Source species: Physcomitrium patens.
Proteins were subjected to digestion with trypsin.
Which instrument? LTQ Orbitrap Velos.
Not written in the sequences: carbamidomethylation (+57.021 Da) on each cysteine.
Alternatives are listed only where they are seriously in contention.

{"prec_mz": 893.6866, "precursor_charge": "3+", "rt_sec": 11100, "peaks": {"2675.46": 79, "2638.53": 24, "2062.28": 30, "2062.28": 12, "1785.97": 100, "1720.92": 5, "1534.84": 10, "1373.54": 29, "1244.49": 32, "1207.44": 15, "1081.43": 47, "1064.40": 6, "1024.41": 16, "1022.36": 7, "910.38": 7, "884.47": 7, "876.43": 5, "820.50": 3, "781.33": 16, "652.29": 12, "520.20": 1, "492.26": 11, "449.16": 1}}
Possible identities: {"ADFGEDEEEQGVEYGNEECPYGR": 0.99}
Modified residues: only the fixed ones | Elemental formula: C111H155N29O47S | Explained intensity: 42% | Cleavages seen: 11 of 22 | Organism: Physcomitrium patens | Neutral mass: 2678.038 Da | Residues whose order the peaks leave open: A1-E5, D6-E9, Q10-G11, P20-R23
Peak labels: 449.16 (internal DFGE), 492.26 (y4), 520.20 (b5), 652.29 (y5), 781.33 (y6), 910.38 (y7), 1022.36 (b9), 1024.41 (y8), 1064.40 (y9-NH3), 1081.43 (y9), 1207.44 (b11), 1244.49 (y10), 1373.54 (y11)